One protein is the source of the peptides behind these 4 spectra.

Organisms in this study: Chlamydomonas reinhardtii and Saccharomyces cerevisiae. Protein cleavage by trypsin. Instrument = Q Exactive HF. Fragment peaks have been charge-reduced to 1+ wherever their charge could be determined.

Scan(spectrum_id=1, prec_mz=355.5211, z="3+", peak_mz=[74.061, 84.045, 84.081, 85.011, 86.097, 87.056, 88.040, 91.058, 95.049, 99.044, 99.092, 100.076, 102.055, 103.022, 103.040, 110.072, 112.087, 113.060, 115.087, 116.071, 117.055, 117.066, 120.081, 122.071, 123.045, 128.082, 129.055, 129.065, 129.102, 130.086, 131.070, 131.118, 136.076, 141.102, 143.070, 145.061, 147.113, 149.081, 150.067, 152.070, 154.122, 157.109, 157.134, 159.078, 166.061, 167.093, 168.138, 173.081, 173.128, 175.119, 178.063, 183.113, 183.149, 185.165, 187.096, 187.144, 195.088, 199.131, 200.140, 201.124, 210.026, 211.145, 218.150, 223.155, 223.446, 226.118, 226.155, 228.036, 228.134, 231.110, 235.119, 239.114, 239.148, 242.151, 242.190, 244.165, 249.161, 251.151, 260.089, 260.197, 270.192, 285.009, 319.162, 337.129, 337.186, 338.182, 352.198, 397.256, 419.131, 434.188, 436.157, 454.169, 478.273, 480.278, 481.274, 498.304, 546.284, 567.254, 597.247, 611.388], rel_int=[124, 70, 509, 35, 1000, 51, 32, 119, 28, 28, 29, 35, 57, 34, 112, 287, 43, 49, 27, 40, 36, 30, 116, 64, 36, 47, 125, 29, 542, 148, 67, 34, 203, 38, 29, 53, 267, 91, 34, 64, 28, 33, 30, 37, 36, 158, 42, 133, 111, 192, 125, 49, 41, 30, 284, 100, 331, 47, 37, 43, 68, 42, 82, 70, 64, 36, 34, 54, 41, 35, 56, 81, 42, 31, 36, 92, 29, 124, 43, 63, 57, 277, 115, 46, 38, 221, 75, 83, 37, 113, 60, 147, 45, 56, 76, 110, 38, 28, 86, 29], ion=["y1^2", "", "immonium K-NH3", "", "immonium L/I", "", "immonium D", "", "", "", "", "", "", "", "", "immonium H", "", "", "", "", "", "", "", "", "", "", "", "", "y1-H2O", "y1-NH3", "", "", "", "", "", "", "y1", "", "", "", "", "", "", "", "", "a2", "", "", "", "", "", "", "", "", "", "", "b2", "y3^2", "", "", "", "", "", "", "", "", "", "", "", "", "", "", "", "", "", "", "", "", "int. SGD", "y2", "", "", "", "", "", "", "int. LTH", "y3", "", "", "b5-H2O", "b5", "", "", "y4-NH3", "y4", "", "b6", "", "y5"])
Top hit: GHSGDLTHLK (99%)

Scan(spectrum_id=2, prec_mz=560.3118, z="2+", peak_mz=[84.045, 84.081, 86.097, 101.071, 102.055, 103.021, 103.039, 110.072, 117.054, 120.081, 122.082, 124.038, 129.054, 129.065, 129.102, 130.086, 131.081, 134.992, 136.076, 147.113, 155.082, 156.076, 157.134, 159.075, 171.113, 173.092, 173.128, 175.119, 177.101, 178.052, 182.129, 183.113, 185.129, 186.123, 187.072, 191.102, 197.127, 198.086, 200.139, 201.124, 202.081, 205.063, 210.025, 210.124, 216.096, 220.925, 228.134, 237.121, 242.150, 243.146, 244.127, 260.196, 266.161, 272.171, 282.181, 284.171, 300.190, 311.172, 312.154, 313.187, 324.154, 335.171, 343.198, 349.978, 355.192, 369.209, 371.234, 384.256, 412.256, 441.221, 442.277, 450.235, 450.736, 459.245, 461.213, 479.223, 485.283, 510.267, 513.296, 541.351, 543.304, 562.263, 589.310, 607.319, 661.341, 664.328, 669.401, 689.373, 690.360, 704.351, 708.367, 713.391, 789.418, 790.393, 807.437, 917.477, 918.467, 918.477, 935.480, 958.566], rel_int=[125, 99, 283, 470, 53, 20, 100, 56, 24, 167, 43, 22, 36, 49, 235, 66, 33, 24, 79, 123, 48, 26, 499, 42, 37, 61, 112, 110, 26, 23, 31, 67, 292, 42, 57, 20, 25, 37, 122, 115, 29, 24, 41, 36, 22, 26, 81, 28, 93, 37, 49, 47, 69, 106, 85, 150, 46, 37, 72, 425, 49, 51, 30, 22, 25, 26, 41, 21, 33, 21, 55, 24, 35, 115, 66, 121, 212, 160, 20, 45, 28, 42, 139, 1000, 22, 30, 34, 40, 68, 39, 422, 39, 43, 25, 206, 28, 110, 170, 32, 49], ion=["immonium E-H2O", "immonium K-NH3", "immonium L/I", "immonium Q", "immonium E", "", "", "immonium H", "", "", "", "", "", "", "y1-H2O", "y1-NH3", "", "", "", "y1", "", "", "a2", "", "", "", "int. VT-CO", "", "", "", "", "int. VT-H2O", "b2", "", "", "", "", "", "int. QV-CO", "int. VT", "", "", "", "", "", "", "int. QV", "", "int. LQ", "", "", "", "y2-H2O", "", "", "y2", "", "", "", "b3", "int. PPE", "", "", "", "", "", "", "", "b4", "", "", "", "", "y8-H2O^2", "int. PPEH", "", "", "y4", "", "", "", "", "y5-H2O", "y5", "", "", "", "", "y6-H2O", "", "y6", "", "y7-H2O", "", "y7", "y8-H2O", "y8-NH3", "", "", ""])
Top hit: ALQVTPPEHK (99%)

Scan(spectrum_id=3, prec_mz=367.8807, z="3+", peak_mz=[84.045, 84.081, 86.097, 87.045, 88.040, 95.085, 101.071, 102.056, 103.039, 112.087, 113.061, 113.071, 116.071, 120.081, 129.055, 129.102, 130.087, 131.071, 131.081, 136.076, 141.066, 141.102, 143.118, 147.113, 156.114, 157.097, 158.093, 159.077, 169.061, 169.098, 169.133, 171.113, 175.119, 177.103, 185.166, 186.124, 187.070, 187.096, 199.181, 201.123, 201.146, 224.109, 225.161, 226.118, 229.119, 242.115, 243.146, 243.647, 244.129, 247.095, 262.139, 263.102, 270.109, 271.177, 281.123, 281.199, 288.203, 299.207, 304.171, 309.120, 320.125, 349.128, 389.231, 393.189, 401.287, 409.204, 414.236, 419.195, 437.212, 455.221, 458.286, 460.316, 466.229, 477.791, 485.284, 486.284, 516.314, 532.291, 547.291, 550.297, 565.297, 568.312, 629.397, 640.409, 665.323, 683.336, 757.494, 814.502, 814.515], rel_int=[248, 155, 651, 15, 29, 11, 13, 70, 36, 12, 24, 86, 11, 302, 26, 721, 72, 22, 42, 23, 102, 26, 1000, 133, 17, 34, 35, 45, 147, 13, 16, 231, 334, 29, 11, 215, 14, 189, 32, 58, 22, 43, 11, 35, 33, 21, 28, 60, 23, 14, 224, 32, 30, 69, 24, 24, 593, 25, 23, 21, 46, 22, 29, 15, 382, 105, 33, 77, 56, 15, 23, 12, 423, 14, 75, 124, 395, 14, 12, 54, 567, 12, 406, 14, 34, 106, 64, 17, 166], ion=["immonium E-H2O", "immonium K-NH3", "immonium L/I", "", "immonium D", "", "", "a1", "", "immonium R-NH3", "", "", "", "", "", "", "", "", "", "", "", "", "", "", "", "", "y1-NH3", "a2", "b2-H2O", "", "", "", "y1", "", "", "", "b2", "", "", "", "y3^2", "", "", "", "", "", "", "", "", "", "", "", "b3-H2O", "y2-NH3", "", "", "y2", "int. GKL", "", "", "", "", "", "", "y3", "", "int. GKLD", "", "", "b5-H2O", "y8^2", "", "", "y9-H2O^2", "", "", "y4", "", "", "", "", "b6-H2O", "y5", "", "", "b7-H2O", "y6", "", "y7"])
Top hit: EGTGKLDIIR (99%)

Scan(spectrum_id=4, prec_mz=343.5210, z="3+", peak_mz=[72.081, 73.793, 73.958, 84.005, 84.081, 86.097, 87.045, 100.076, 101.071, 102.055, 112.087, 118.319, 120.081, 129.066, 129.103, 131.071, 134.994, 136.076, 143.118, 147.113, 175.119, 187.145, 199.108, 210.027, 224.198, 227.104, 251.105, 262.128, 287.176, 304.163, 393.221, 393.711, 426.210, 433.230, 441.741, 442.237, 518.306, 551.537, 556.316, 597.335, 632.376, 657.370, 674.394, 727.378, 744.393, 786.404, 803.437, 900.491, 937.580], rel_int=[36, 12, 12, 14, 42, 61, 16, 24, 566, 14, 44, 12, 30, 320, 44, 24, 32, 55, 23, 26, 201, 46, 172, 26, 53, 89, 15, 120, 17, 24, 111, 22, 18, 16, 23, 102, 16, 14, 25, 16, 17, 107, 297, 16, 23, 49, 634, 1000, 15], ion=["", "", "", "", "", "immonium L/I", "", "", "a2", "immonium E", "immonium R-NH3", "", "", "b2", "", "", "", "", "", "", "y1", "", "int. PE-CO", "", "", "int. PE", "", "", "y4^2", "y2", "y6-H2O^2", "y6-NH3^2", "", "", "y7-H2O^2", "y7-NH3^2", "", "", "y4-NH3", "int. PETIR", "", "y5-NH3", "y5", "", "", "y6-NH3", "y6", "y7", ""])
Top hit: GAPETIRER (99%)

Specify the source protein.
Endoplasmic reticulum transmembrane helix translocase (SPF1, P39986, Saccharomyces cerevisiae).

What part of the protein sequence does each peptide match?
GHSGDLTHLK (165-174), ALQVTPPEHK (345-354), EGTGKLDIIR (569-578), GAPETIRER (605-613).

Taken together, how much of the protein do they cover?
Coverage = 39/1215 residues = 3%.